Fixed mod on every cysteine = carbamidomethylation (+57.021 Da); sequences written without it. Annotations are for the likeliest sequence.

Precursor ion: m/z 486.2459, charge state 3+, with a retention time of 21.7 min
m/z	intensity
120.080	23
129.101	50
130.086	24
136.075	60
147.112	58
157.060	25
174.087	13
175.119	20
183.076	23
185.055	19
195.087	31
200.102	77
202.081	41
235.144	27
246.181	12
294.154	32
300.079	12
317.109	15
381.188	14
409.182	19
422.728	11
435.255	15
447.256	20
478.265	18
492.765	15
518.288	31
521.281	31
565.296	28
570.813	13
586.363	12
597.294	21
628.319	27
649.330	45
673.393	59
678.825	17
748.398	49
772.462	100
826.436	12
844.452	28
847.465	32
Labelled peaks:
129.101,y1-H2O
130.086,y1-NH3
147.112,y1
174.087,a2
185.055,b2-NH3
202.081,b2
246.181,y2
294.154,int. VGH
300.079,b3-NH3
317.109,b3
409.182,int. DVGH
447.256,y4
492.765,y9++
518.288,y5
521.281,y10++
570.813,y11++
628.319,y12++
649.330,y6
748.398,y7
847.465,y8
Best hit: SNDVGHVVMASNVK
Assignment confidence: confident, 99%
Lower-ranked matches: -
PTMs: none | Formula: C60H101N19O21S | Monoisotopic mass: 1455.7140 Da | Bond coverage: 11 of 13 | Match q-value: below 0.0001 | Protein match: RSD-2 domain-containing protein (rsd-2, Q9XUE3) | Position in protein: 1030-1043 | Taxon: Caenorhabditis elegans | Observed mass: 1455.716 Da

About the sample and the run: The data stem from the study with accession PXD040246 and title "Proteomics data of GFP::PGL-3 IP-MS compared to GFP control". Sampled organism(s): Caenorhabditis elegans. Recorded for this sample: material: embryos; treatment: heat stress (26 °C); extract: GFP-Trap immunoprecipitation. Proteins were proteolysed with trypsin. Fragmentation by HCD; spectra measured on Orbitrap Exploris 480.